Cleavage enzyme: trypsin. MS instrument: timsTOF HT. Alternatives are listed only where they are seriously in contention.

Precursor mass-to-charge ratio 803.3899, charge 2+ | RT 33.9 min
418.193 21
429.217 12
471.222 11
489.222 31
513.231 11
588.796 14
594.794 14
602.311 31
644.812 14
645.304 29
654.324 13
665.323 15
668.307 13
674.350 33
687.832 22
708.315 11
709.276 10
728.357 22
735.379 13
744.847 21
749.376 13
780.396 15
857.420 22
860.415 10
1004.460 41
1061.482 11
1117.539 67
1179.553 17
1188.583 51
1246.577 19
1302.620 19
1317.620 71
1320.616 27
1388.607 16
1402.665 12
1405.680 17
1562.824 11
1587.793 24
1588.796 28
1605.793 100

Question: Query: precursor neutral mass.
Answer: The expression (m/z − 1.00728) × 2 evaluates to 1604.765 Da.

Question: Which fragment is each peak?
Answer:
y5: 418.193
y6-H2O: 471.222
y6: 489.222
b11++: 594.794
y7: 602.311
y13-H2O++: 644.812
y13-NH3++: 645.304
b13++: 687.832
b7: 728.357
b15++: 744.847
y8: 749.376
y9-H2O: 860.415
b9: 1004.460
b10: 1117.539
b11: 1188.583
b12: 1317.620
y14: 1405.680

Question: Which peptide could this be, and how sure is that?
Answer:
#1 AEVQDKGEFLAEGGGV - 99%

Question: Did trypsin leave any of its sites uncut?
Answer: 1 missed, following K6.

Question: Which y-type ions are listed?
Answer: y5, y6, y7, y8 and y14.